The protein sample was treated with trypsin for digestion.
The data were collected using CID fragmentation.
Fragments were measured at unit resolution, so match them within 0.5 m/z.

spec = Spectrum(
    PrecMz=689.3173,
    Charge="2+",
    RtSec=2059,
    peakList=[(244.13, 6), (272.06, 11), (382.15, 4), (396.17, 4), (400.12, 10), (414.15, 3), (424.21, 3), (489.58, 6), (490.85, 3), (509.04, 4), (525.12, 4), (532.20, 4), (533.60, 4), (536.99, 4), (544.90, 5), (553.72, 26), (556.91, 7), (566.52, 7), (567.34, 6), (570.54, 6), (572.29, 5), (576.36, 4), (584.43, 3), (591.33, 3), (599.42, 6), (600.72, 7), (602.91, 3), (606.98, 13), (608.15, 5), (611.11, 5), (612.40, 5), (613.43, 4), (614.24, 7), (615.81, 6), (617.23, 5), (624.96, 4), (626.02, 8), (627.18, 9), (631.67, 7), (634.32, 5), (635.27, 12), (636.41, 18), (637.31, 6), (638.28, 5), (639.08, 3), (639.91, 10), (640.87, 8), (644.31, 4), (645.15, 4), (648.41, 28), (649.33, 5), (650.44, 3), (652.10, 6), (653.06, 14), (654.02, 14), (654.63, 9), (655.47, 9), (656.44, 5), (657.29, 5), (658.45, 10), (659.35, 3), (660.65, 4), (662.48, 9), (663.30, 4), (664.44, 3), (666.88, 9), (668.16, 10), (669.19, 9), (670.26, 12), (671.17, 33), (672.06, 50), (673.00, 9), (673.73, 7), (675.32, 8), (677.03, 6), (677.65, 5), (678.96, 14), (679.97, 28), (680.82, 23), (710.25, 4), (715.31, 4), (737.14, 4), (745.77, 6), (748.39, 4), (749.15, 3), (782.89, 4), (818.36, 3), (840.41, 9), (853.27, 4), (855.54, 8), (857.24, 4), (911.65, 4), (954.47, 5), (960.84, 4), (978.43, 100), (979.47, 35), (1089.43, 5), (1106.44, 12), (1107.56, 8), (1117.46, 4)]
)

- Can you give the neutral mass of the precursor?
  It comes to 1376.620 Da, via (m/z − 1.00728) × 2.

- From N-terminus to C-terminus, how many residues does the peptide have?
  Length: 12 residues.

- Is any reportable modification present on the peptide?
  No, nothing to report.

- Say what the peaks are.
  - 978.43: y8
- 979.47: y8 isotope
- 553.72: y9(2+)
- 1106.44: y9
- 272.06: b3
- 400.12: b4
- 668.16: y5
- 1107.56: y9 isotope
- 954.47: b9
- 710.25: b7
- 1117.46: b10
- 382.15: b4-H2O
- 424.21: y3

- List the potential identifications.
  DGVQPNVDEYNK [99%]

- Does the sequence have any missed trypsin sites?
  None present.

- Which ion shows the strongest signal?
  m/z 978.43 is labelled y8, which refers to the last 8 residues (PNVDEYNK), charge 1+.